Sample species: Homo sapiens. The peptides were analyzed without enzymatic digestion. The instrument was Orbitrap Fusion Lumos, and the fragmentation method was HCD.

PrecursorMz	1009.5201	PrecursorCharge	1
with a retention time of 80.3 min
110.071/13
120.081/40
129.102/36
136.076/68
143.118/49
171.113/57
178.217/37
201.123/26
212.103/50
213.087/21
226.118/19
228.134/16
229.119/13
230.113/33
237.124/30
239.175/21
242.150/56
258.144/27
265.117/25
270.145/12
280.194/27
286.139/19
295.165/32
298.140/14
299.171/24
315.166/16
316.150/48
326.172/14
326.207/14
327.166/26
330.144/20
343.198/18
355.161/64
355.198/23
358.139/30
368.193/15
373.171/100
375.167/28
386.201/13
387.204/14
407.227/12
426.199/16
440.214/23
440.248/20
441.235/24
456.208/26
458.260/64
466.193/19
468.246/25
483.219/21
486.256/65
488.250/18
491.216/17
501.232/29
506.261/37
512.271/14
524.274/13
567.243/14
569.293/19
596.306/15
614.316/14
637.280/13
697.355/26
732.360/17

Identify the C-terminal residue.
Leucine or isoleucine, L/I.

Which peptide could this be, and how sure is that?
1. GLSDLQTYL (confident, 99%)

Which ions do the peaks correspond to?
136.076 immonium Y, 143.118 a2, 171.113 b2, 258.144 b3, 295.165 y2, 298.140 int. LSD-H2O, 316.150 int. LSD, 343.198 int. LQT, 355.161 b4-H2O, 373.171 b4, 458.260 a5, 468.246 b5-H2O, 486.256 b5, 506.261 y4-H2O, 524.274 y4, 596.306 b6-H2O, 614.316 b6, 697.355 b7-H2O

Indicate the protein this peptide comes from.
Probable ATP-dependent RNA helicase DDX60-like (DDX60L, Q5H9U9), residues 149 to 157.

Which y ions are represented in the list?
y2 and y4.

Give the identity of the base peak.
It is b4 at m/z 373.171: the first 4 residues (GLSD), charge 1+.

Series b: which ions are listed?
b2, b3, b4, b5 and b6.